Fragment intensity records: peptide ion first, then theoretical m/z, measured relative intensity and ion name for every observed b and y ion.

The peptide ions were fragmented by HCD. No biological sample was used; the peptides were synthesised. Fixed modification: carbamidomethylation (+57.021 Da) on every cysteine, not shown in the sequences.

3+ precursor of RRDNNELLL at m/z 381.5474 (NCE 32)
m=393.186;h=100 b6(2+)
m=449.728;h=21 b7(2+)
m=132.102;h=17 y1
m=328.665;h=16 b5(2+)
m=214.622;h=4 b3(2+)
m=785.365;h=4 b6
m=506.270;h=3 b8(2+)
m=271.643;h=2 b4(2+)
m=656.322;h=2 b5
m=428.236;h=2 b3
m=898.449;h=2 b7
m=245.186;h=2 y2
m=313.210;h=1 b2
m=542.279;h=1 b4

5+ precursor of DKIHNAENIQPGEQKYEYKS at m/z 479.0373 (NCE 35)
m=461.723;h=100 b8(2+)
m=614.796;h=43 y10(2+)
m=404.701;h=18 b7(2+)
m=234.145;h=17 y2
m=518.265;h=17 b9(2+)
m=922.438;h=17 b8
m=410.200;h=11 y10(3+)
m=397.208;h=10 y3
m=494.272;h=8 b4
m=566.269;h=8 y9(2+)
m=106.050;h=7 y1
m=808.395;h=7 b7
m=340.180;h=6 b6(2+)
m=689.314;h=5 y5
m=244.129;h=4 b2
m=304.661;h=4 b5(2+)
m=526.251;h=3 y4
m=817.409;h=3 y6
m=473.237;h=3 y7(2+)
m=608.315;h=2 b5
m=357.213;h=2 b3
m=1131.532;h=2 y9
m=409.208;h=2 y6(2+)
m=945.468;h=1 y7
m=199.108;h=1 y3(2+)
m=792.389;h=1 y13(2+)
m=582.294;h=1 b10(2+)
m=247.640;h=1 b4(2+)
m=537.759;h=1 y8(2+)
m=345.161;h=1 y5(2+)
m=308.151;h=1 b8(3+)
m=1035.522;h=1 b9

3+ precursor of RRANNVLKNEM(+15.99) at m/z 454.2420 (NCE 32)
m=476.794;h=100 b8(2+)
m=412.746;h=74 b7(2+)
m=166.053;h=57 y1
m=598.336;h=43 b10(2+)
m=356.204;h=37 b6(2+)
m=533.815;h=36 b9(2+)
m=650.318;h=9 y5
m=306.670;h=8 b5(2+)

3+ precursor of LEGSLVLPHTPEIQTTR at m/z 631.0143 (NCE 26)
m=824.954;h=100 y15(2+)
m=590.309;h=29 y10(2+)
m=243.134;h=25 b2
m=889.476;h=24 y16(2+)
m=696.386;h=19 y12(2+)
m=1179.612;h=17 y10
m=646.852;h=16 y11(2+)
m=752.928;h=13 y13(2+)
m=844.452;h=12 y7
m=796.444;h=8 y14(2+)
m=541.783;h=5 y9(2+)
m=945.500;h=4 y8
m=300.155;h=4 b3
m=387.187;h=2 b4
m=1082.559;h=2 y9
m=1292.696;h=2 y11
m=500.271;h=2 b5
m=422.730;h=1 y7(2+)
m=618.357;h=1 y5
m=473.771;h=1 b9(2+)

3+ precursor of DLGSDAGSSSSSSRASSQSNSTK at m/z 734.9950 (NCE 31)
m=987.933;h=100 y21(2+)
m=822.875;h=72 y17(2+)
m=858.393;h=48 y18(2+)
m=915.907;h=36 y19(2+)
m=229.118;h=25 b2
m=959.423;h=19 y20(2+)
m=794.364;h=16 y16(2+)
m=286.140;h=15 b3
m=750.848;h=13 y15(2+)
m=751.358;h=12 y7
m=707.332;h=10 y14(2+)
m=663.816;h=5 y13(2+)
m=335.193;h=4 y3
m=373.172;h=4 b4
m=559.236;h=4 b6
m=449.235;h=3 y4
m=664.326;h=3 y6
m=536.267;h=3 y5
m=248.160;h=3 y2
m=488.199;h=3 b5
m=909.427;h=2 y9
m=1239.592;h=2 y12